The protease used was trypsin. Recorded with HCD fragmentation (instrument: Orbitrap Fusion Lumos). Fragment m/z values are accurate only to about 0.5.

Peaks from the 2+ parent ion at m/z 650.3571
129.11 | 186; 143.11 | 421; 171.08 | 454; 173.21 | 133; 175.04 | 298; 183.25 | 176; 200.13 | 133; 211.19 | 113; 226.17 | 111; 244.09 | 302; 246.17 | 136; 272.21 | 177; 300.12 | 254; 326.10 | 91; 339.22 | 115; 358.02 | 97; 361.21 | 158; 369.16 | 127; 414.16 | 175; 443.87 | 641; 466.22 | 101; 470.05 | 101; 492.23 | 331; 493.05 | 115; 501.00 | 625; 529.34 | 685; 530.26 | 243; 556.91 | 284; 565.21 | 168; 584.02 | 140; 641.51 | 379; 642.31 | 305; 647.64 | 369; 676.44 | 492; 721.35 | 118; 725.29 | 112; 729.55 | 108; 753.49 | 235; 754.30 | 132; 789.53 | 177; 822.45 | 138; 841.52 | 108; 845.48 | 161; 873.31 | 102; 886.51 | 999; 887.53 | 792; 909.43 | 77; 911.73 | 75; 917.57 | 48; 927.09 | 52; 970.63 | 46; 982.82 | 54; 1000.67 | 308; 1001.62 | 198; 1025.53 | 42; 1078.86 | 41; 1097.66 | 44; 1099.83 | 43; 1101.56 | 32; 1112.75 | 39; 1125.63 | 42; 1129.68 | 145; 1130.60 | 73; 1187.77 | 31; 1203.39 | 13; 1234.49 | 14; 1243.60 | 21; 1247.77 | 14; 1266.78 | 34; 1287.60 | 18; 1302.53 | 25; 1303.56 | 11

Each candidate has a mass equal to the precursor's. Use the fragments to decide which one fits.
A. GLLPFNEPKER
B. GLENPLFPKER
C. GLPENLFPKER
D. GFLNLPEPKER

Final answer: B, GLENPLFPKER.

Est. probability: 99%
Fragment annotation: a2 (143.11), b2 (171.08), y1 (175.04), a3 (272.21), b3 (300.12), b4 (414.16), y7++ (443.87), y8++ (501.00), y4 (529.34), y4 isotope (530.26), y9++ (565.21), parent-H2O++ (641.51), y5 (676.44), b7-H2O (753.49), b7-H2O isotope (754.30), y6 (789.53), y7 (886.51), y8 (1000.67), y8 isotope (1001.62), a10 (1097.66), b10 (1125.63), y9 (1129.68), y9 isotope (1130.60)